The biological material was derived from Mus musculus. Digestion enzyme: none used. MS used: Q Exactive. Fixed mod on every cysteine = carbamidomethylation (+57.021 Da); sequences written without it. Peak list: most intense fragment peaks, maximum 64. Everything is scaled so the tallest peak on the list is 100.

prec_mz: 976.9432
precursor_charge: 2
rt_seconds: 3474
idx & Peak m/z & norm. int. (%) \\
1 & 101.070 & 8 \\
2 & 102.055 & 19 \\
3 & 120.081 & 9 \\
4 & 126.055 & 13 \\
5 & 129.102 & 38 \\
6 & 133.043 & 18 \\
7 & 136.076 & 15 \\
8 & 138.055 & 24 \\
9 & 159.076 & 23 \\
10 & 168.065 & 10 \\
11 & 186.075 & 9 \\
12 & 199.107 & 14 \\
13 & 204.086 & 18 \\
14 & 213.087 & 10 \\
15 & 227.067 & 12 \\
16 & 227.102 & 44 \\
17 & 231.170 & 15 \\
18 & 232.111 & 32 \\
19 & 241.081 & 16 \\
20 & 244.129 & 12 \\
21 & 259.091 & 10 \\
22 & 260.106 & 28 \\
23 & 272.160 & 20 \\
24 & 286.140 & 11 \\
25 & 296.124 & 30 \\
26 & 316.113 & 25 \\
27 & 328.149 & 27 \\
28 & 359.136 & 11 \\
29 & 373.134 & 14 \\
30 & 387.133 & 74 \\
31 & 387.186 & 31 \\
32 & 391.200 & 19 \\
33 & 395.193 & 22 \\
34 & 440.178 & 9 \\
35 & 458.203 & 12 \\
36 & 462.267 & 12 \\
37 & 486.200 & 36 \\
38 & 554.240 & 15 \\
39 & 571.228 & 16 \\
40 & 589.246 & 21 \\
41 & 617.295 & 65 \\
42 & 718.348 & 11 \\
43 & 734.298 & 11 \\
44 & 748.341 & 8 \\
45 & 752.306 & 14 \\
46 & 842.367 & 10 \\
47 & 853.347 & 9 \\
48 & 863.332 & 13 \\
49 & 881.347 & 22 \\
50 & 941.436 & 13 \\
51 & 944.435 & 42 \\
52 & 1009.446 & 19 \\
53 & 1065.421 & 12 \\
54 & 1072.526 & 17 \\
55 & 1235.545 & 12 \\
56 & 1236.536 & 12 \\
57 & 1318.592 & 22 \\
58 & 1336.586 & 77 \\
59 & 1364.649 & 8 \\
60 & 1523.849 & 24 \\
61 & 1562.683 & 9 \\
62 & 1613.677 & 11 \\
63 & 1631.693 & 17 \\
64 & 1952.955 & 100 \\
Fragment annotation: 231.170: y2, 391.200: y3, 617.295: y5, 718.348: y6, 944.435: y8, 1072.526: y9, 1364.649: y11, 159.076: b2, 272.160: b3, 387.186: b4, 589.246: b6, 752.306: b7, 881.347: b8, 1009.446: b9, 1235.545: b11, 1336.586: b12, 1562.683: b14, 571.228: b6-H2O, 734.298: b7-H2O, 863.332: b8-H2O, 1318.592: b12-H2O, 853.347: b15-NH3^2, 286.140: GID internal, 328.149: PET internal, 387.133: PEC internal, 486.200: PECV internal, 102.055: immonium E, 133.043: immonium C(cam), 136.076: immonium Y
Candidate peptides:
* TGIDSDYEKPETPECVL, confident
Chemical formula: C83H129N19O33S | Theoretical neutral mass: 1951.8721 Da | Intensity explained: 51% | Backbone bonds with an ion: 11 of 16 | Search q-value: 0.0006 | Order not fixed by the main ion series: T1-G2, S5-D6, P10-E11, P13-E14, V16-L17